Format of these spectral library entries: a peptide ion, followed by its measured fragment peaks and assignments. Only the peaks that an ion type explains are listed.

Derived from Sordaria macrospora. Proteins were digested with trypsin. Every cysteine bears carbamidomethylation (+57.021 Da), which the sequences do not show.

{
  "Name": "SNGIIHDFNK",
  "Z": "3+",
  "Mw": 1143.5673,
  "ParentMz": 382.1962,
  "data": {"86.0967": [100, "imm(L/I)"],"87.0555": [14, "imm(N)"],"110.0713": [49, "imm(H)"],"120.0806": [8, "imm(F)"],"129.1020": [72, "y1-H2O"],"130.0865": [22, "y1-NH3"],"143.1176": [34, "int(GI-CO)"],"147.1126": [30, "y1"],"171.1125": [15, "int(GI)"],"172.0710": [21, "int(NG)"],"174.0872": [13, "a2"],"185.0552": [27, "b2-NH3"],"202.0815": [18, "b2"],"223.1539": [8, "int(IH-CO)"],"244.1290": [5, "y2-NH3"],"251.1506": [19, "int(IH)"],"253.0934": [26, "int(HD)"],"259.1039": [6, "b3"],"261.1555": [16, "y2"],"263.1018": [4, "int(DF)"],"285.1550": [10, "int(NGI)"],"330.6577": [47, "y5²⁺"],"366.1765": [18, "int(IHD)"],"387.1989": [41, "y6²⁺"],"400.1611": [14, "int(HDF)"],"408.2238": [31, "y3"],"472.2512": [16, "y8²⁺"],"513.2419": [5, "int(IHDF)"],"514.2031": [15, "int(HDFN)"],"520.7606": [20, "y9-NH3²⁺"],"523.2499": [50, "y4"],"642.2995": [6, "y5-H2O"],"660.3085": [85, "y5"],"773.3922": [41, "y6"]}
}
Conf.: 0.99

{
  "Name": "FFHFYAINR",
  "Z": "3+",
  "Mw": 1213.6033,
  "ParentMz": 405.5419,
  "data": {"110.0715": [22, "imm(H)"],"112.0870": [2, "imm(R-NH3)"],"120.0811": [100, "imm(F)"],"136.0759": [23, "imm(Y)"],"157.1335": [4, "int(AI-CO)"],"158.0928": [2, "y1-NH3"],"175.1191": [13, "y1"],"185.1289": [1, "int(AI)"],"228.1360": [1, "int(IN)"],"257.1400": [11, "int(FH-CO)"],"267.1498": [2, "a2"],"272.1347": [13, "y2-NH3"],"283.1438": [3, "int(FY-CO)"],"285.1345": [33, "int(FH)"],"289.1618": [28, "y2"],"311.1396": [1, "int(FY)"],"382.1746": [2, "int(FYA)"],"385.2236": [3, "y3-NH3"],"402.2460": [32, "y3"],"432.2026": [34, "b3"],"456.2524": [2, "y4-NH3"],"460.7400": [8, "y7²⁺"],"473.2831": [36, "y4"],"534.2736": [2, "y8²⁺"],"551.2758": [4, "a4"],"579.2727": [7, "b4"],"595.2672": [2, "int(FHFY)"],"636.3471": [23, "y5"],"714.3381": [3, "a5"],"742.3364": [4, "b5"],"766.3916": [1, "y6-NH3"],"783.4164": [45, "y6"],"785.3800": [2, "a6"],"813.3713": [4, "b6"]}
}
Conf.: 0.99

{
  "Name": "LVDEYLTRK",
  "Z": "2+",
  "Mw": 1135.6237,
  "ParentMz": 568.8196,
  "data": {"84.0447": [2, "imm(E-H2O)"],"84.0811": [4, "imm(K-NH3)"],"86.0968": [53, "imm(L/I)"],"129.1025": [4, "y1-H2O"],"130.0861": [2, "y1-NH3"],"136.0755": [3, "imm(Y)"],"147.1126": [4, "y1"],"185.1647": [98, "a2"],"187.1078": [1, "int(VD-CO)"],"213.1595": [25, "b2"],"215.1021": [3, "int(VD)"],"217.0816": [4, "int(DE-CO)"],"245.0763": [7, "int(DE)"],"303.2125": [3, "y2"],"328.1863": [12, "b3"],"340.7079": [2, "y5²⁺"],"344.1445": [2, "int(VDE)"],"396.2236": [3, "y6-H2O²⁺"],"404.2618": [9, "y3"],"405.2283": [3, "y6²⁺"],"408.1414": [4, "int(DEY)"],"429.2352": [1, "a4"],"457.2296": [4, "b4"],"462.7415": [10, "y7²⁺"],"512.2765": [9, "y8²⁺"],"517.3456": [17, "y4"],"521.2236": [1, "int(DEYL)"],"559.8141": [1, "p-H2O²⁺"],"680.4098": [28, "y5"],"791.4377": [4, "y6-H2O"],"809.4493": [26, "y6"],"906.4688": [5, "y7-H2O"],"907.4528": [4, "y7-NH3"],"924.4805": [100, "y7"],"1023.5486": [11, "y8"]}
}
Conf.: 0.99

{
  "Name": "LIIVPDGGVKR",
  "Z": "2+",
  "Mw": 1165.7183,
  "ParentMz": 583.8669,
  "data": {"84.0804": [2, "imm(K-NH3)"],"86.0968": [29, "imm(L/I)"],"175.1182": [6, "y1"],"185.1642": [8, "int(IV-CO)"],"199.1803": [33, "a2"],"213.1587": [4, "int(IV)"],"227.1746": [55, "b2"],"326.2415": [4, "int(IIV)"],"340.2591": [33, "b3"],"364.7058": [15, "y7²⁺"],"411.3304": [3, "a4"],"414.2402": [5, "y8²⁺"],"426.1959": [1, "int(PDGGV)"],"439.3223": [2, "b4"],"516.3242": [24, "y5"],"631.3445": [4, "y6"],"728.4036": [100, "y7"],"827.4718": [22, "y8"],"940.5560": [33, "y9"]}
}
Conf.: 0.99

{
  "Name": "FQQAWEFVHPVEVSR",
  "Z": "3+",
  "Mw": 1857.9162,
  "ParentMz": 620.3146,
  "data": {"159.0918": [13, "imm(W)"],"172.1082": [3, "y3-H2O²⁺"],"175.1189": [5, "y1"],"197.1283": [2, "int(PV)"],"200.1035": [5, "int(QA)"],"259.1068": [15, "b2-NH3"],"262.1517": [3, "y2"],"276.1346": [28, "b2"],"316.1299": [9, "int(WE)"],"361.2184": [6, "y3"],"384.2028": [3, "int(FVH)"],"386.1813": [3, "b3-H2O"],"387.1664": [9, "b3-NH3"],"404.1937": [5, "b3"],"463.1982": [5, "int(WEF)"],"490.2622": [7, "y4"],"515.2255": [9, "int(QAWE)"],"534.2340": [3, "int(AWEF)"],"589.3275": [4, "y5"],"591.3060": [2, "y10-NH3²⁺"],"644.2827": [2, "b5-NH3"],"686.3835": [100, "y6"],"728.3707": [3, "y12²⁺"],"823.4413": [70, "y7"],"922.5101": [19, "y8"],"1069.5802": [20, "y9"],"1198.6116": [14, "y10"]}
}
Conf.: 0.99